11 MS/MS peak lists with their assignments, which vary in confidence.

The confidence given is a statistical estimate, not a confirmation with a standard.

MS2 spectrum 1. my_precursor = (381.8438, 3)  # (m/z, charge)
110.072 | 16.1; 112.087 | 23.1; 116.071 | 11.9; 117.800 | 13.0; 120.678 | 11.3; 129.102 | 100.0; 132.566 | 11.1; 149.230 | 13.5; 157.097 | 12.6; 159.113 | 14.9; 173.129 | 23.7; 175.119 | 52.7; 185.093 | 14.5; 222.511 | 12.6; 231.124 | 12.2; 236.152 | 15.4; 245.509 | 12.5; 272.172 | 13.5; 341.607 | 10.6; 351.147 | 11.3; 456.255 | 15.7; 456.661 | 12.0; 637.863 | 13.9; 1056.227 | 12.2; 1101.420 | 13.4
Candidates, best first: none found

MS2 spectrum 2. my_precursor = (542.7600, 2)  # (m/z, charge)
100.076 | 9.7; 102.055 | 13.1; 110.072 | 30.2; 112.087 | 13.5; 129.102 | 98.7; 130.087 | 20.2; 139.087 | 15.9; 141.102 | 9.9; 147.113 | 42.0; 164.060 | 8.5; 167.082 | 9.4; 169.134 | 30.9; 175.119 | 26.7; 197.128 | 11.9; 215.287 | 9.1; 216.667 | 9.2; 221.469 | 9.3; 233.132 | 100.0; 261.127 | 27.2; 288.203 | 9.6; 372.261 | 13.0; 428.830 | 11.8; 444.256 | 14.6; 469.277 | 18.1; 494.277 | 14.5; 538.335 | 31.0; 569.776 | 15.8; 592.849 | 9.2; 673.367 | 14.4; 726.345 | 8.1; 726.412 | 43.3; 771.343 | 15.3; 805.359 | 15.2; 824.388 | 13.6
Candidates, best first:
1) M(ox)ISTPS(ph)PKK [0.80]
2) M(ox)IST(ph)PSPKK [0.15]
These differ only in where the modification sits.
Peak assignments, taking the likeliest candidate: 129.10 is y1-H2O, 130.09 is y1-NH3, 147.11 is y1, 197.13 is b2-CH4SO, 233.13 is a2, 261.13 is b2, 372.26 is y3, 538.34 is y5-H3PO4, 726.41 is y7-H3PO4, 824.39 is y7

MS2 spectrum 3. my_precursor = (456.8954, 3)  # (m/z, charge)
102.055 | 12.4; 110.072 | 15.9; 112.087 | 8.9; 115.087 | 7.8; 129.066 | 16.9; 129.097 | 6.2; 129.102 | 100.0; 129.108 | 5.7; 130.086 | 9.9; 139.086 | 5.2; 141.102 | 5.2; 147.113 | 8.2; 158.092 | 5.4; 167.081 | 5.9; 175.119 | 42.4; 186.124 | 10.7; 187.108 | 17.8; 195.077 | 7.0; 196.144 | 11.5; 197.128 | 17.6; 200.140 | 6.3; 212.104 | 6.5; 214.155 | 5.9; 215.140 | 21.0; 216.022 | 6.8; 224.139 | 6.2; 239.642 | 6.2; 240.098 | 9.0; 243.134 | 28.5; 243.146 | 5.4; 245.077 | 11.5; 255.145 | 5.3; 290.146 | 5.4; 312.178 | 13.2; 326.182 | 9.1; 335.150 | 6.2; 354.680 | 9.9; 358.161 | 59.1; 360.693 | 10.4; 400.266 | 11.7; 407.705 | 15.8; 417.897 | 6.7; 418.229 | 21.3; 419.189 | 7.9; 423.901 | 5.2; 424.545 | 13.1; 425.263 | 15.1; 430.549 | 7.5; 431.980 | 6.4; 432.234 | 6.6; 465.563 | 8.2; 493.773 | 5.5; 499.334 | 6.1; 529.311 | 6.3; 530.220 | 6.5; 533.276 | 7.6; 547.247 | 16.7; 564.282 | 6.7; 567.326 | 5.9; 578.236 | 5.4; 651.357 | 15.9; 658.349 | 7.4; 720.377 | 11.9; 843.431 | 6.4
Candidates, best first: not identified

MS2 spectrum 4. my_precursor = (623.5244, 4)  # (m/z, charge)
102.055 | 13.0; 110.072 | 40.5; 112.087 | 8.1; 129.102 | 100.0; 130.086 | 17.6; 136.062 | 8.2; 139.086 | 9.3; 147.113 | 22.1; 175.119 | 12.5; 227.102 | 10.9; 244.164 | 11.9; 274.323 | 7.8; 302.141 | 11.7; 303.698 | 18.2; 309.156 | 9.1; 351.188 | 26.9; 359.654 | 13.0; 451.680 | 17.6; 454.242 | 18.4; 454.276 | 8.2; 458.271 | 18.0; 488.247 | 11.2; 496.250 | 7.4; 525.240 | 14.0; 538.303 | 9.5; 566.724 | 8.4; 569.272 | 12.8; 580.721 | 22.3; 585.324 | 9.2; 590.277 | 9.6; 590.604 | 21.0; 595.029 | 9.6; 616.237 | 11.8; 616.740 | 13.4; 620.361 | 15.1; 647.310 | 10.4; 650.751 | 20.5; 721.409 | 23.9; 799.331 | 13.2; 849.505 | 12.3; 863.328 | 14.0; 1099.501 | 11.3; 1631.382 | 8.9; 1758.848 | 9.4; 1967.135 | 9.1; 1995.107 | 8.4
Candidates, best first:
1) RGHHDDS(ph)DEEASPEKTTLSTAK [0.98]
Peak assignments: 102.06 is immonium E, 110.07 is immonium H, 112.09 is immonium R-NH3, 129.10 is y1-H2O, 130.09 is y1-NH3, 147.11 is y1, 302.14 is b5 2+, 351.19 is b3, 359.65 is b6 2+, 451.68 is b8-H3PO4 2+, 488.25 is b4, 538.30 is y10 2+, 580.72 is b10-H3PO4 2+, 616.24 is b11-H3PO4 2+, 616.74 is b11-H3PO4 2+ M+1, 620.36 is y6, 721.41 is y7, 849.51 is y8

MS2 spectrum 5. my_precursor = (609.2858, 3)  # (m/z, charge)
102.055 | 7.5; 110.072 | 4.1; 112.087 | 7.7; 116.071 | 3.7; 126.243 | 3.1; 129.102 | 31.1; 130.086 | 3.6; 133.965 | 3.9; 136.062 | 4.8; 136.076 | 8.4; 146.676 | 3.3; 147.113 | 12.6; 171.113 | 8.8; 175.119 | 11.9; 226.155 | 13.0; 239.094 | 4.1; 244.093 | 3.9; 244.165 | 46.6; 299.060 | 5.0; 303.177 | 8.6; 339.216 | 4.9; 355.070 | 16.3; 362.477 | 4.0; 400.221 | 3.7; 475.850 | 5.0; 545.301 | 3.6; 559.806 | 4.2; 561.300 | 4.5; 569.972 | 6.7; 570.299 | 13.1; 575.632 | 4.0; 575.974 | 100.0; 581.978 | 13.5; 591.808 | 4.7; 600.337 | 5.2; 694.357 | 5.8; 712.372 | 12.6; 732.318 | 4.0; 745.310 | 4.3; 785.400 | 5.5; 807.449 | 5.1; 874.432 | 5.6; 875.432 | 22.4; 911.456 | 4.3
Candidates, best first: no confident match

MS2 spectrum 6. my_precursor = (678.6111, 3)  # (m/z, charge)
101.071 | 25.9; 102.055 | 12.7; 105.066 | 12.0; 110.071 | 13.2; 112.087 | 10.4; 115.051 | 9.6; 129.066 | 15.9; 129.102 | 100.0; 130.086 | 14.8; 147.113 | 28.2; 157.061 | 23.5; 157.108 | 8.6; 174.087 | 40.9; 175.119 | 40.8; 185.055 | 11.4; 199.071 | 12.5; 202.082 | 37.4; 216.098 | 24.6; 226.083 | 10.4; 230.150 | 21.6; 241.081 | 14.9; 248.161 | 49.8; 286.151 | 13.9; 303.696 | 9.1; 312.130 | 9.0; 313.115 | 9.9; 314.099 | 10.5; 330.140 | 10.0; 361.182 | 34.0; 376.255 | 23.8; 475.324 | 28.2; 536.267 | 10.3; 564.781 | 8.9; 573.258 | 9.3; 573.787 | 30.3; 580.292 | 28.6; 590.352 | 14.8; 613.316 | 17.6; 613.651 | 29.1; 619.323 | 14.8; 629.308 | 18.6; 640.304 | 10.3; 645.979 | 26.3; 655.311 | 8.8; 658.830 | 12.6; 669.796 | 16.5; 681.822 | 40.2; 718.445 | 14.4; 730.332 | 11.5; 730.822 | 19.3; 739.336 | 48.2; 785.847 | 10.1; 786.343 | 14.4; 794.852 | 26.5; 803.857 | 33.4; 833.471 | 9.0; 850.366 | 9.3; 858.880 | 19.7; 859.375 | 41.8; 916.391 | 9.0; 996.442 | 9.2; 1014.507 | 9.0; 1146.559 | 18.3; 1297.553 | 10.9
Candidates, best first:
1) NSQEDSEDS(ph)EDKDVKTK [0.90]
2) NSQEDS(ph)EDSEDKDVKTK [0.10]
These differ only in where the modification sits.
Peak assignments, taking the likeliest candidate: 101.07 is immonium Q, 102.06 is immonium E, 129.10 is y1-H2O, 130.09 is y1-NH3, 147.11 is y1, 174.09 is a2, 185.06 is b2-NH3, 202.08 is b2, 230.15 is y2-H2O, 248.16 is y2, 312.13 is b3-H2O, 313.12 is b3-NH3, 330.14 is b3, 376.26 is y3, 475.32 is y4, 573.79 is y10-H3PO4 2+, 590.35 is y5, 681.82 is y12-H3PO4 2+, 718.45 is y6, 739.34 is y13-H3PO4 2+, 803.86 is y14-H3PO4 2+, 833.47 is y7, 1146.56 is y10-H3PO4

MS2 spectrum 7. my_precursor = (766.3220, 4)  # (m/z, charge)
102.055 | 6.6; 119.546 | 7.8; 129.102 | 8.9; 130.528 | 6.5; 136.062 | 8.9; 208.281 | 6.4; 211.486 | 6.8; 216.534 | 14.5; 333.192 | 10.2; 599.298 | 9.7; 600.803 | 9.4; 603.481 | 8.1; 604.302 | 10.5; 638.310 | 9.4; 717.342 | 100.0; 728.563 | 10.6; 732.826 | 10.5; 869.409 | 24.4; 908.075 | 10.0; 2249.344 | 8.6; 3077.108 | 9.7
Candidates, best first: unidentified

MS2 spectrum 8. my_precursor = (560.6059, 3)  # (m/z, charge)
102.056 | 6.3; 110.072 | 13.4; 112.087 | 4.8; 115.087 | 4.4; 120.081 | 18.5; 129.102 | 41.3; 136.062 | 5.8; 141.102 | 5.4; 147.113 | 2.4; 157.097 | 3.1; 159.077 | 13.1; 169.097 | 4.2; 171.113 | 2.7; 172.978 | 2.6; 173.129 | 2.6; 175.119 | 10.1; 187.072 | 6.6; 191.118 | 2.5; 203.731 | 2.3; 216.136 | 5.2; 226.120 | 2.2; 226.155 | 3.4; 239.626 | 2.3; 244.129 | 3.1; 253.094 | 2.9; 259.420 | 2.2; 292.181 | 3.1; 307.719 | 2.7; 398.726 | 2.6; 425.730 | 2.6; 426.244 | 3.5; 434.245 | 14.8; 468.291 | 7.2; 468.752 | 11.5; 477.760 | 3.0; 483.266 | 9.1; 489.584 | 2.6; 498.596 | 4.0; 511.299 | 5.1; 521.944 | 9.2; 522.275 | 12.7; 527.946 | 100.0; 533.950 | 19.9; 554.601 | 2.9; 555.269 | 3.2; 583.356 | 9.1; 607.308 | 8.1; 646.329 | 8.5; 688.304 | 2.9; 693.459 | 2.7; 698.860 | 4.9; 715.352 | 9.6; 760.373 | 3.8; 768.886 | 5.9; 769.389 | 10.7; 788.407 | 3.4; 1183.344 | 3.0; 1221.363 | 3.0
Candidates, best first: no peptide assigned

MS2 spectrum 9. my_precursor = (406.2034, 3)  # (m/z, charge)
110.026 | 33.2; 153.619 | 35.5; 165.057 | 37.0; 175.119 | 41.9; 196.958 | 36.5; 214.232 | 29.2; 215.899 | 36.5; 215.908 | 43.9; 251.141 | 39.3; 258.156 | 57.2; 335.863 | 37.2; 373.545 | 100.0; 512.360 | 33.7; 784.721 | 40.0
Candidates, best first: no peptide assigned

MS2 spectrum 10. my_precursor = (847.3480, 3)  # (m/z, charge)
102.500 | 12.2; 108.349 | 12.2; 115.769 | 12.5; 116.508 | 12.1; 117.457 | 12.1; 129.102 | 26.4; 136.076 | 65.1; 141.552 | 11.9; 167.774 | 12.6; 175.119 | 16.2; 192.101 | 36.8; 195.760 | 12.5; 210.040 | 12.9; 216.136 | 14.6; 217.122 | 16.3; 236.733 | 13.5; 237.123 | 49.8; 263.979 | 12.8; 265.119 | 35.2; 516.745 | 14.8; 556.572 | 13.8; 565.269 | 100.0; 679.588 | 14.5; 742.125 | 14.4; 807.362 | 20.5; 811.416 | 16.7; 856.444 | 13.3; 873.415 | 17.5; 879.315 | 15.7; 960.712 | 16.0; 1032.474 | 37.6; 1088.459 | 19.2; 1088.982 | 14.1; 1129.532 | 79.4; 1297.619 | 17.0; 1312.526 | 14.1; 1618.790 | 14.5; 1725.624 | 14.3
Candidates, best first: unknown

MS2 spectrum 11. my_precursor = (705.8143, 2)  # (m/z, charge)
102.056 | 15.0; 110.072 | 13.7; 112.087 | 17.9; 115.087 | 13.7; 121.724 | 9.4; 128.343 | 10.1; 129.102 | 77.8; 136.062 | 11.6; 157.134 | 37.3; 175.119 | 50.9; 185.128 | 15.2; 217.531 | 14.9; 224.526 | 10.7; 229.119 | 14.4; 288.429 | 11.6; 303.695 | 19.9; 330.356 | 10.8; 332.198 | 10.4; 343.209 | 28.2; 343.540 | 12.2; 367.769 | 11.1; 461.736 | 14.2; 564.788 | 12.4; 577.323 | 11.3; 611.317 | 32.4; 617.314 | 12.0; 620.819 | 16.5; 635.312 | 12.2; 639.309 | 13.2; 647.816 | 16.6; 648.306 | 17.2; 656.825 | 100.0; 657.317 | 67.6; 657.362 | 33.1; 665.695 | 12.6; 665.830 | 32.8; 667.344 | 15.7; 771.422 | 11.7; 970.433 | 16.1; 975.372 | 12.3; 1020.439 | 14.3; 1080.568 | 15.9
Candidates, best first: not identified

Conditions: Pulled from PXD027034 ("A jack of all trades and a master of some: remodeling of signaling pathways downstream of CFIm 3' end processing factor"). Sampled organism(s): Homo sapiens. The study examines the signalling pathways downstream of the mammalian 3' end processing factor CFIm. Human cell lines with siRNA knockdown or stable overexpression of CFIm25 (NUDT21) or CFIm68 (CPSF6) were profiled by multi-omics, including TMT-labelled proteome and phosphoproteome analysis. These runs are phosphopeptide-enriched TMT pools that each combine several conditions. The measurements were made on Q Exactive HF.